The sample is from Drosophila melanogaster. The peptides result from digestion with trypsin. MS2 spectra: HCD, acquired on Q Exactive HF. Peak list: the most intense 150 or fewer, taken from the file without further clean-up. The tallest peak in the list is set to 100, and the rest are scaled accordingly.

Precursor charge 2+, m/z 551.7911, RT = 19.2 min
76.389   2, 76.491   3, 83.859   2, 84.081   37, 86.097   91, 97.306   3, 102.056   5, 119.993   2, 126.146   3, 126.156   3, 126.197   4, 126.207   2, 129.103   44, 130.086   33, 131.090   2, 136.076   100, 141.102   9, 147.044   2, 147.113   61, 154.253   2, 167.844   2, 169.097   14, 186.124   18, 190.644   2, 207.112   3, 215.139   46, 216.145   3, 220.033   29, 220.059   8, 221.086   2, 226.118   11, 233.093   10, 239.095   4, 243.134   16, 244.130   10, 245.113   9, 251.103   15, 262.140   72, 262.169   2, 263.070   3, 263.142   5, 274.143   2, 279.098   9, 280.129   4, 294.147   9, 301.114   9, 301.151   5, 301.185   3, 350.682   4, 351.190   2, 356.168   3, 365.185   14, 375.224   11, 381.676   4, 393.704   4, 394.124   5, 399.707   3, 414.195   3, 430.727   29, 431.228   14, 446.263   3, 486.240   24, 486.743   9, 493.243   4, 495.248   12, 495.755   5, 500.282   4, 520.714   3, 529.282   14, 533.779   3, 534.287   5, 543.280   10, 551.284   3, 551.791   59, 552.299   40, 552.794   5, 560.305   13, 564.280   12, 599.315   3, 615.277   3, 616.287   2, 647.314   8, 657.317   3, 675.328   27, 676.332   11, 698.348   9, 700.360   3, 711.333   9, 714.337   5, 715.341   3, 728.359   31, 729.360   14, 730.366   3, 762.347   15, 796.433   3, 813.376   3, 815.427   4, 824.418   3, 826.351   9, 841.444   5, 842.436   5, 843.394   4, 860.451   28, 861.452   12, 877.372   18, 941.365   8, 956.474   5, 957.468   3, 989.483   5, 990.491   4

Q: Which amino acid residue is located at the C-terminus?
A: Lysine [K].

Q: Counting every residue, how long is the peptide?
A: 9 residues long.

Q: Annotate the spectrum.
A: y1 +K = 147.113, y3 +DL = 375.224, y4 +A = 446.263, y7 +ERE = 860.451, y7^2 = 430.727, y8 +E = 989.483, y8^2 = 495.248, b2 +LE = 243.134, b5 +ERE = 657.317, b6 +A = 728.359, b7 +D = 843.394, b8 +L = 956.474, y1-H2O = 129.103, y1-NH3 = 130.086, y7-H2O = 842.436, y8-H2O^2 = 486.240, b6-NH3 = 711.333, b6-NH3^2 = 356.168, b7-NH3 = 826.351, a2 = 215.139, a6 = 700.360, precursor-NH3^2 = 543.280, precursor^2 = 551.791, K-NH3 immonium = 84.081, L/I immonium = 86.097, E immonium = 102.056, y1-NH3 13C = 131.090, a2 13C = 216.145, y7^2 13C = 431.228, y8-H2O^2 13C = 486.743, b6 13C = 729.360, b6 13C2 = 730.366, y7 13C = 861.452, y8 13C = 990.491

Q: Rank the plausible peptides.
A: LEEREADLK, probability 99%
Probably co-isolated: YDDM[Oxidation]AQAM[Oxidation]K (2+), giving b2 = 279.098, y2 = 294.147, y3 = 365.185, b3 = 394.124, y4 = 493.243, y5 = 564.280, y8 = 941.365